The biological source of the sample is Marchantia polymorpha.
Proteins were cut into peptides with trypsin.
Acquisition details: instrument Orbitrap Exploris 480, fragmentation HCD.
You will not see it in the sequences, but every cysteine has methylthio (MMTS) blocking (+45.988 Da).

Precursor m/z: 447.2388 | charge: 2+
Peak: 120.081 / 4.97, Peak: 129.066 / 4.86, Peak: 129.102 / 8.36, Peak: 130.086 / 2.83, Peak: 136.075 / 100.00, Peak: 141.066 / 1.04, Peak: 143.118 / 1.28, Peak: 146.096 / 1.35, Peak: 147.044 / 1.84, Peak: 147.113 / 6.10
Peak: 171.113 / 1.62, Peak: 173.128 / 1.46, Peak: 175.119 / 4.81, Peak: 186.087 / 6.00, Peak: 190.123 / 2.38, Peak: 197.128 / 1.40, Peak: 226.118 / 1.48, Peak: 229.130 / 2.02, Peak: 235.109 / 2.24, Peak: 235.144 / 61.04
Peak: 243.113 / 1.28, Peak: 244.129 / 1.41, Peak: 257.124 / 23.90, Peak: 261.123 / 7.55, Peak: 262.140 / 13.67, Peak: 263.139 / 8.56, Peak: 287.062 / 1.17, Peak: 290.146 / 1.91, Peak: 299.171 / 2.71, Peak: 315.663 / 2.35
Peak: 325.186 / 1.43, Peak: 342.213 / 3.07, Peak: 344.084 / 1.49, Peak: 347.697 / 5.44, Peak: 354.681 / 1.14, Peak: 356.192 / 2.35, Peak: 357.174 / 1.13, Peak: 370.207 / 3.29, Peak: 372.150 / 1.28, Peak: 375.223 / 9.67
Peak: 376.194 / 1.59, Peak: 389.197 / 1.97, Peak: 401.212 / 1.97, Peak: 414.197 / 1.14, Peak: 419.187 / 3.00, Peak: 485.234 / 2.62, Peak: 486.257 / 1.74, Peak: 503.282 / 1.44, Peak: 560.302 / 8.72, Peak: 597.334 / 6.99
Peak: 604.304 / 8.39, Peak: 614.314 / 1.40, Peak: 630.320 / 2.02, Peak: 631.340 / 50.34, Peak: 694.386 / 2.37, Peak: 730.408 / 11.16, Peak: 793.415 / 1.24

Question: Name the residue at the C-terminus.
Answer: Residue: lysine (K).

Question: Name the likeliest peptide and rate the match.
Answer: YVAGQIDK
Certainty: very high

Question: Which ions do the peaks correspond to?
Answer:
129.07,int AG
129.10,y1-H2O
130.09,y1-NH3
136.08,Y immonium
143.12,int VA-CO
147.11,y1
171.11,int VA
186.09,int GQ
235.14,a2
244.13,y2-H2O
257.12,int AGQ
262.14,y2
263.14,b2
299.17,int GQI
356.19,int VAGQ
357.17,int QID
370.21,int AGQI
375.22,y3
414.20,int GQID
486.26,y4-NH3
503.28,y4
560.30,y5
614.31,y6-NH3
631.34,y6
730.41,y7